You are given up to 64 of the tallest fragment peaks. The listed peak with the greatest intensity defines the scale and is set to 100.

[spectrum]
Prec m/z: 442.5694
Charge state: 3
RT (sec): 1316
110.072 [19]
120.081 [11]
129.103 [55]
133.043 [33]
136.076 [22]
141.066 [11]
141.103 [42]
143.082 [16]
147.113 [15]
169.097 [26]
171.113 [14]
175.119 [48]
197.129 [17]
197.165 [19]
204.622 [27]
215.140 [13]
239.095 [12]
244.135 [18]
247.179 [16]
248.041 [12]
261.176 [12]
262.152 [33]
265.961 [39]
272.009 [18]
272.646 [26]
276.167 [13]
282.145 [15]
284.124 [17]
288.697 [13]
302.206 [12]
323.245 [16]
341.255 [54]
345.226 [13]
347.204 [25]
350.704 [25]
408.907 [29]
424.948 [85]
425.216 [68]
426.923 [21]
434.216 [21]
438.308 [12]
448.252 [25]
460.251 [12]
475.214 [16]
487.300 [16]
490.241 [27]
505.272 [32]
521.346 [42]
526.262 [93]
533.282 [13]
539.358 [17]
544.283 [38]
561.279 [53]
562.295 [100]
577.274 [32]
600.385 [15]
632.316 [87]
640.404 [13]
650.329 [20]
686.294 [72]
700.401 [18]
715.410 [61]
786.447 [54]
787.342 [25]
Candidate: KVIPTTC[+57.0215]TYSR, probability 99%
Modifications: carbamidomethylation on C7
Chemical formula: C57H96N16O18S
Calculated mass: 1324.6809 Da
Mass error: +4.1 ppm
Share of listed intensity explained: 30%
Protein's organism: Homo sapiens
Precursor neutral mass: 1324.686 Da
Residues the ladder does not order: K1-I3
Fragment annotation: y4 (526.26); y5 (686.29); y3 (425.22); b3 (341.26); y1 (175.12); b5-H2O (521.35); y2 (262.15); C(cam) immonium (133.04); y6 (787.34); Y immonium (136.08); b5 (539.36); b3-H2O (323.25); b6 (640.40); b5-H2O++ (261.18); b4 (438.31)

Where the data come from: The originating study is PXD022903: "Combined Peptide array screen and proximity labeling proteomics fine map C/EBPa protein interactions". The sample was obtained from Homo sapiens. Sample conditions: strain: NB4; material: cells; extract: neutravidin pulldown of biotinylated proteins; method: BioID, label-free DDA, Q Exactive HF-X. Protease for the digest: trypsin. The technique used to fragment the peptides was HCD.